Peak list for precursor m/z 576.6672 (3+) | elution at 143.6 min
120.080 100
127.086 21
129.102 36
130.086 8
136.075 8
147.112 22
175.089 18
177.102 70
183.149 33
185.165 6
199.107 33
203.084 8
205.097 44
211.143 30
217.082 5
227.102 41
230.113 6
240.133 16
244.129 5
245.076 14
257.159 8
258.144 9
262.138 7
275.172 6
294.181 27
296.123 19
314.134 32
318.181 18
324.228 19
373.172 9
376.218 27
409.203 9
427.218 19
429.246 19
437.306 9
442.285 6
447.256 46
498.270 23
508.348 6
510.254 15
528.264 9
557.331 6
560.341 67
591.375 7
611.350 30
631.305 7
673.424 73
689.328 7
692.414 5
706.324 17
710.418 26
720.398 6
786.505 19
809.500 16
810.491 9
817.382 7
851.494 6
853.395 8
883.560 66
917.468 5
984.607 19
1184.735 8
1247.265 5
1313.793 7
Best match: GFLPESLTPLLLATQK
Posterior probability: 99%
Modifications: none
Theoretical neutral mass: 1726.9869 Da
Order not shown by the fragments: G1-F2, P4-E5
Ions assigned:
120.080 100 F immonium
127.086 21 unassigned
129.102 36 y(1)-H2O
130.086 8 y(1)-NH3
136.075 8 unassigned
147.112 22 y(1)
175.089 18 unassigned
177.102 70 a(2)
183.149 33 LP-CO internal
185.165 6 unassigned
199.107 33 TP internal
203.084 8 unassigned
205.097 44 b(2)
211.143 30 LP internal
217.082 5 ES internal
227.102 41 PE internal
230.113 6 TQ internal
240.133 16 unassigned
244.129 5 unassigned
245.076 14 unassigned
257.159 8 y(2)-H2O
258.144 9 y(2)-NH3
262.138 7 unassigned
275.172 6 y(2)
294.181 27 unassigned
296.123 19 PES-H2O internal
314.134 32 PES internal
318.181 18 b(3)
324.228 19 PLL internal
373.172 9 unassigned
376.218 27 y(3)
409.203 9 unassigned
427.218 19 LPES internal
429.246 19 y(4)-H2O
437.306 9 unassigned
442.285 6 y(8)++
447.256 46 y(4)
498.270 23 unassigned
508.348 6 PLLLA internal
510.254 15 unassigned
528.264 9 PESLT internal
557.331 6 unassigned
560.341 67 y(5)
591.375 7 unassigned
611.350 30 unassigned
631.305 7 b(6)
673.424 73 y(6)
689.328 7 unassigned
692.414 5 unassigned
706.324 17 unassigned
710.418 26 unassigned
720.398 6 unassigned
786.505 19 y(7)
809.500 16 unassigned
810.491 9 unassigned
817.382 7 unassigned
851.494 6 unassigned
853.395 8 unassigned
883.560 66 y(8)
917.468 5 unassigned
984.607 19 y(9)
1184.735 8 y(11)
1247.265 5 unassigned
1313.793 7 unassigned

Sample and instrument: The specimen is from Mytilus edulis. The sample was digested using trypsin. Mass spectrometer used: Q Exactive.